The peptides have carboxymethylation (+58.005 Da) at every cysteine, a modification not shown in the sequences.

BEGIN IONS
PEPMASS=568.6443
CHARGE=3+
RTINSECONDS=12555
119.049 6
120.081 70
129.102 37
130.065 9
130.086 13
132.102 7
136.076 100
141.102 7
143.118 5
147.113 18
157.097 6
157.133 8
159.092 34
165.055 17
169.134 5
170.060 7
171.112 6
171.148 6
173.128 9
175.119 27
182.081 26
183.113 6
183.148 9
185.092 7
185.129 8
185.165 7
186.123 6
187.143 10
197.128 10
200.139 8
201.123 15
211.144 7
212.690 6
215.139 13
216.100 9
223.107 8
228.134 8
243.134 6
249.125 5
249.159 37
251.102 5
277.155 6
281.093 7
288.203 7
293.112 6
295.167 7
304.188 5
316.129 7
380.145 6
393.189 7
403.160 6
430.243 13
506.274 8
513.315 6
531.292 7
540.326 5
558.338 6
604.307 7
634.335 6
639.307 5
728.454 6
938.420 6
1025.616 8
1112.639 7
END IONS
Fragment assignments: 147.113 (y(1)) | 430.243 (y(3)) | 558.338 (y(4)) | 728.454 (y(6)) | 1025.616 (y(9)) | 513.315 (y(9)^2) | 1112.639 (y(10)) | 277.155 (b(2)) | 129.102 (y(1)-18) | 130.086 (y(1)-17) | 540.326 (y(4)-18) | 249.159 (a(2)) | 403.160 (WES internal) | 136.076 (imm Y) | 159.092 (imm W)
Assignment: YLWESPSLAVKPWK
Reliability: very high, 99%
Chemical formula: C84H122N18O20 | Theoretical neutral mass: 1702.9083 Da | Precursor error: +1.6 ppm | Explained intensity: 39% | Bonds covered: 7 of 13 | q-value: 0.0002

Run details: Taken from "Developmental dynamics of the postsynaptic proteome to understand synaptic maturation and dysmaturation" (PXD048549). Species listed for the study: Callithrix jacchus and Mus musculus. The sample: health: normal; time: adult; extract: postsynaptic density fraction. The peptides result from digestion with trypsin. For these measurements the instrument was Q Exactive HF-X and fragmentation was done by HCD.